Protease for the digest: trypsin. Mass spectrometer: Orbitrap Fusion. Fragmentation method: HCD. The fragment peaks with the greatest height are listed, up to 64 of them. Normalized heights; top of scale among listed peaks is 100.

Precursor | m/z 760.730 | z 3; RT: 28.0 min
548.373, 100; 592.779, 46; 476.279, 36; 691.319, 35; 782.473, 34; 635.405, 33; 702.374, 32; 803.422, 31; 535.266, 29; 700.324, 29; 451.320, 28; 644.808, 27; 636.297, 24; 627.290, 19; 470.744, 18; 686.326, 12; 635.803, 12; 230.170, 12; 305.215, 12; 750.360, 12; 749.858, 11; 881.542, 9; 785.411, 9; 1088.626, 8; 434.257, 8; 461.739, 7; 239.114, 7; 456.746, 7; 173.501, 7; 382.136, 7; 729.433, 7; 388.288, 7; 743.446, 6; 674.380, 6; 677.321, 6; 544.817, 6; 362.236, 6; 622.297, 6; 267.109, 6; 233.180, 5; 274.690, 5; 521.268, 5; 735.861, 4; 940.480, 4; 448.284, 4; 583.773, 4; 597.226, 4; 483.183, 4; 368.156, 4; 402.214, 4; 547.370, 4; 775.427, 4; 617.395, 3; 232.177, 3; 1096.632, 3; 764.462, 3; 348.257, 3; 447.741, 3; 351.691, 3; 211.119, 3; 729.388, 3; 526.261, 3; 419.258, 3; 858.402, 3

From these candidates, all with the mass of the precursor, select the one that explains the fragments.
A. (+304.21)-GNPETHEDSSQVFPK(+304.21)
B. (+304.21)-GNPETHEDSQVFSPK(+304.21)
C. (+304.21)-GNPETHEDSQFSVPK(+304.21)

B, i.e. (+304.21)-GNPETHEDSQVFSPK(+304.21). Matched b and y ions stand at 13 for A, 18 for B and 15 for C.

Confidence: confident
Peak annotations: y1 = 451.320; y2 = 548.373; y2++ = 274.690; y3 = 635.405; y4 = 782.473; y5 = 881.542; y7 = 1096.632; b1 = 362.236; b2 = 476.279; b4 = 702.374; b5 = 803.422; b6 = 940.480; b6++ = 470.744; b7++ = 535.266; b8++ = 592.779; b9++ = 636.297; b10++ = 700.324; b11++ = 749.858; y3-H2O = 617.395; y4-H2O = 764.462; b5-H2O = 785.411; b6-H2O++ = 461.739; b7-H2O++ = 526.261; b8-H2O++ = 583.773; b9-H2O++ = 627.290; b10-H2O++ = 691.319; b13-NH3++ = 858.402; a2 = 448.284; a4 = 674.380; a5 = 775.427; internal-TH-CO = 211.119; internal-TH = 239.114; internal-HE = 267.109; internal-ETH = 368.156; internal-HED = 382.136; internal-THED = 483.183; tag ion = 305.215; b11++ isotope = 750.360